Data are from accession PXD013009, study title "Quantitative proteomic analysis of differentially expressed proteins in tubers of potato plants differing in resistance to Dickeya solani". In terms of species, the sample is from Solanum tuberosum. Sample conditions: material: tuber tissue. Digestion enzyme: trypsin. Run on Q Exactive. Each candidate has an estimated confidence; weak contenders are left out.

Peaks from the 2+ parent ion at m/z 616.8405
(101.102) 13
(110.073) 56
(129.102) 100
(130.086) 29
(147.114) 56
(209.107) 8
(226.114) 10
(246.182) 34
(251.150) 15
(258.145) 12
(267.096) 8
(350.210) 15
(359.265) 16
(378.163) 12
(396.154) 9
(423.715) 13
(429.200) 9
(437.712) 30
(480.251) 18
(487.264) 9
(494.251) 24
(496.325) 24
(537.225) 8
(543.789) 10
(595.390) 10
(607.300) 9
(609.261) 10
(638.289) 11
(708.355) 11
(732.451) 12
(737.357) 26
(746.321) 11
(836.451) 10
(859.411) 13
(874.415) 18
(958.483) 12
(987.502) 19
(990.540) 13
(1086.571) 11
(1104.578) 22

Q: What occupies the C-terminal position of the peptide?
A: K, that is, lysine.

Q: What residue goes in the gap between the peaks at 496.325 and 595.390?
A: The residue matching the gap of 99.065 is valine (V), residue mass 99.068.

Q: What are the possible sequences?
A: KNEEHVHLVK
Est. probability: 0.99

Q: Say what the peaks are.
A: 147.11 y1+ | 246.18 y2+ | 359.27 y3+ | 496.33 y4+ | 595.39 y5+ | 732.45 y6+ | 990.54 y8+ | 1104.58 y9+ | 638.29 b5+ | 737.36 b6+ | 874.42 b7+ | 437.71 b7++ | 987.50 b8+ | 494.25 b8++ | 1086.57 b9+ | 543.79 b9++ | 129.10 y1-H2O+ | 130.09 y1-NH3+ | 487.26 y8-NH3++ | 429.20 b7-NH3++ | 251.15 internal-HL | 396.15 internal-EEH | 110.07 immonium H

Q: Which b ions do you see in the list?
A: b5, b6, b7, b8 and b9.